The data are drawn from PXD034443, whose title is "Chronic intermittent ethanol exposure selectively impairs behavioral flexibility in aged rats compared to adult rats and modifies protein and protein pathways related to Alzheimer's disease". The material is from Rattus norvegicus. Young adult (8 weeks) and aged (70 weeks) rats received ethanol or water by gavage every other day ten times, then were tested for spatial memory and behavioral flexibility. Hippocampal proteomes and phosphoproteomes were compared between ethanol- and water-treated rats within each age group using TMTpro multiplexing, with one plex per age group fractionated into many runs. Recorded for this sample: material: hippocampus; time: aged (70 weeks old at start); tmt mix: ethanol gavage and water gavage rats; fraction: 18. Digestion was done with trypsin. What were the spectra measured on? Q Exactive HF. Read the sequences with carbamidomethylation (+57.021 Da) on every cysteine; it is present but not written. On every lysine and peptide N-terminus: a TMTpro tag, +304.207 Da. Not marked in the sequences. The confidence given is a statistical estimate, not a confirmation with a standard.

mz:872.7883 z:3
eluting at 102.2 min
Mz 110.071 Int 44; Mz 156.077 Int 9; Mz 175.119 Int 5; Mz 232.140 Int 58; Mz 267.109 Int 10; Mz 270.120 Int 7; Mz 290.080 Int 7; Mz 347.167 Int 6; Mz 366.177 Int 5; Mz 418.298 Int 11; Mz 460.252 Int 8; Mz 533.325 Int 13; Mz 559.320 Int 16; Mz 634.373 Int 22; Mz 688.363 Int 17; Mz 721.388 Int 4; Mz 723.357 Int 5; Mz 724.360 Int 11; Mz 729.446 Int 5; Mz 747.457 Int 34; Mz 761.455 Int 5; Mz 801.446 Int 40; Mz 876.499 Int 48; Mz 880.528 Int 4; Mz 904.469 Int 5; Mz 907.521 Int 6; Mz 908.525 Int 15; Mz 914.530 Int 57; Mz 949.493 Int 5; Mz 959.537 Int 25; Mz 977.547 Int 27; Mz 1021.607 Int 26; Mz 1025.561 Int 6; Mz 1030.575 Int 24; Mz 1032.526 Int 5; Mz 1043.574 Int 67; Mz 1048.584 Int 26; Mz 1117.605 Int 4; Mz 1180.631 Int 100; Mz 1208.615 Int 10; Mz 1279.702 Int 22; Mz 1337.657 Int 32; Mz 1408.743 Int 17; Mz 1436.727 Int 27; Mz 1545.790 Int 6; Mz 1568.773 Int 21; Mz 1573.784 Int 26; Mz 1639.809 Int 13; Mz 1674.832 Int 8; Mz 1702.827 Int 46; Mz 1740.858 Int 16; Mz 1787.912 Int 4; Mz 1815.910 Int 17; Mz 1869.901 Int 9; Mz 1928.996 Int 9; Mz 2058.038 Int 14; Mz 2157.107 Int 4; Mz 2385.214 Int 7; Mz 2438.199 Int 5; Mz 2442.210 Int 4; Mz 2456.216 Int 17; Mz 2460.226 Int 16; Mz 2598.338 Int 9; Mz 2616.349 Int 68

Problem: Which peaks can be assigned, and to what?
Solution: 175.119 y1, 232.140 y2, 347.167 y3, 460.252 y4, 559.320 y5, 688.363 y6, 801.446 y7, 914.530 y8, 1043.574 y9, 1180.631 y10, 1279.702 y11, 1408.743 y12, 1568.773 y13, 1639.809 y14, 1740.858 y15, 1869.901 y16, 418.298 b1, 533.325 b2, 634.373 b3, 747.457 b4, 876.499 b5, 977.547 b6, 1048.584 b7, 1208.615 b8, 1337.657 b9, 1436.727 b10, 1573.784 b11, 1702.827 b12, 1815.910 b13, 1928.996 b14, 2058.038 b15, 2157.107 b16, 2385.214 b18, 1025.561 y9-H2O, 729.446 b4-H2O, 959.537 b6-H2O, 1030.575 b7-H2O, 1545.790 a11, 1674.832 a12, 1787.912 a13, 2616.349 precursor, 267.109 internal-HE, 290.080 internal-CE, 366.177 internal-EVH, 110.071 imm H

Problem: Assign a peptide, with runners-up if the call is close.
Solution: LDTLETACEVHEILEVLDGR
Chance of being right: 99%